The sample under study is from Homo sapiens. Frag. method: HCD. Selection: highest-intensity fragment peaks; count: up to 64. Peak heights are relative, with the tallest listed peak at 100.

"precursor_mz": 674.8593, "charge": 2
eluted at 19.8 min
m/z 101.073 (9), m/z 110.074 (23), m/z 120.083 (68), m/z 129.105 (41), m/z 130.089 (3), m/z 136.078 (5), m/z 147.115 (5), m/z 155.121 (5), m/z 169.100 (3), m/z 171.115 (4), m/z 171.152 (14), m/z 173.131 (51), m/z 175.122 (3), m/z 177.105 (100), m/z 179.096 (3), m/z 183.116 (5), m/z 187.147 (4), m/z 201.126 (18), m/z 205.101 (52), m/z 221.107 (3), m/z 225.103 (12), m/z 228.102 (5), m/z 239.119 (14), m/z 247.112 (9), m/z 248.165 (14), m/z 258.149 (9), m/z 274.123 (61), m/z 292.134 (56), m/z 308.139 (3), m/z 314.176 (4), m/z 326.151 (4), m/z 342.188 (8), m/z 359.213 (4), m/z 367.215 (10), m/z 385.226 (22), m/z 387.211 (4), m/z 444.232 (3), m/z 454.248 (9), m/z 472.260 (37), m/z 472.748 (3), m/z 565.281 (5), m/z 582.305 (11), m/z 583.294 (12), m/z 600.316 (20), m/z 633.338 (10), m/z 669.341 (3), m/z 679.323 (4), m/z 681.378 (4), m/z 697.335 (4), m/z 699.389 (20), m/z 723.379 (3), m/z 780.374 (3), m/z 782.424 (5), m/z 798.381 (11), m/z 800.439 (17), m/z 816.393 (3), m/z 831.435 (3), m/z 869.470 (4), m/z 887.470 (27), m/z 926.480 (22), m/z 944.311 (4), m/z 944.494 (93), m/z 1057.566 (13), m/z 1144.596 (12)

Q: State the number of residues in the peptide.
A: 13 residues long.

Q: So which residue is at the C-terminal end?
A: K, that is, lysine.

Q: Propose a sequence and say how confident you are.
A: GFSLGSTVKSHTK
ID confidence: 99%

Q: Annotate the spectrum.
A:
immonium H: 110.07
immonium F: 120.08
y1-H2O: 129.11
y1-NH3: 130.09
y1: 147.12
internal LG: 171.12
internal SL-CO: 173.13
a2: 177.11
internal SL-H2O: 183.12
internal SL: 201.13
b2: 205.10
internal HT-H2O: 221.11
internal SH: 225.10
internal HT: 239.12
y2: 248.17
internal SLG: 258.15
b3-H2O: 274.12
b3: 292.13
internal SHT-H2O: 308.14
internal SHT: 326.15
y3-H2O: 367.22
y3: 385.23
b4-H2O: 387.21
b5-H2O: 444.23
y4-H2O: 454.25
y4: 472.26

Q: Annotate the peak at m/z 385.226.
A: Assignment for m/z 385.226: y3, i.e. the last 3 residues (HTK), charge 1+.

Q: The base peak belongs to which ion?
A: Ion a2 is the peak at m/z 177.105: the first 2 residues (GF), charge 1+, minus CO.

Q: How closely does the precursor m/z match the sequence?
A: -7.9 ppm, based on a calculated m/z of 674.8646.

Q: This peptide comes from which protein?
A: Guanylate-binding protein 2 (GBP2, P32456), residues 64 to 76; the same sequence is also encoded elsewhere (other genes: 1).